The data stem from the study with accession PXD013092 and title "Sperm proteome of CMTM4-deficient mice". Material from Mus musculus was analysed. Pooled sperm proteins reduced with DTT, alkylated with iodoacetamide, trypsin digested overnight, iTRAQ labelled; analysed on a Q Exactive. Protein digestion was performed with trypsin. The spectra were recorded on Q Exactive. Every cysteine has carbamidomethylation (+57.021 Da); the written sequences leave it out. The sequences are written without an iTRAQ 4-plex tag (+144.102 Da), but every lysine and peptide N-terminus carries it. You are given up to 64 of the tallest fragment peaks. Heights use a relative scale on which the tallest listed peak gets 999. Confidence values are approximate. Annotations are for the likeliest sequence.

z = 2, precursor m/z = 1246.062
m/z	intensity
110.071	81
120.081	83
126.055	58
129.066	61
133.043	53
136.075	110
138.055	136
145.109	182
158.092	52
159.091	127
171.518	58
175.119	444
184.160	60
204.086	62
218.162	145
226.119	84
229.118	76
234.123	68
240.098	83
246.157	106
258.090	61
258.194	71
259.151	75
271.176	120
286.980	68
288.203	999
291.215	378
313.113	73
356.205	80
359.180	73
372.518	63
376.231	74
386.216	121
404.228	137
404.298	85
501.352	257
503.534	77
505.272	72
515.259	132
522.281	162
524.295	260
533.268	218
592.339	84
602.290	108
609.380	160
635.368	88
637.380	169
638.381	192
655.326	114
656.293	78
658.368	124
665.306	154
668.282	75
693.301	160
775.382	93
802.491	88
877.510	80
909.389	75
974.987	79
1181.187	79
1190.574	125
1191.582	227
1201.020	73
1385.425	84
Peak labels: 120.08: imm(F), 133.04: imm(C(cam)), 145.11: cleaved tag, 158.09: y(1)-NH3, 159.09: imm(W), 175.12: y(1), 218.16: a(1), 246.16: b(1), 271.18: y(2)-NH3, 288.20: y(2), 376.23: a(3), 386.22: b(3)-H2O, 404.23: b(3), 505.27: a(4), 515.26: b(4)-H2O, 533.27: b(4), 665.31: a(5), 693.30: b(5), 775.38: y(5), 909.39: b(7)-H2O, 1190.57: y(9)
Top candidate: TGTECFSASTDGQVMWWDIR [90%]
Chemical formula: C105[13C]3H159N28[15N]O35S2 | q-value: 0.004 | Neutral mass: 2490.109 Da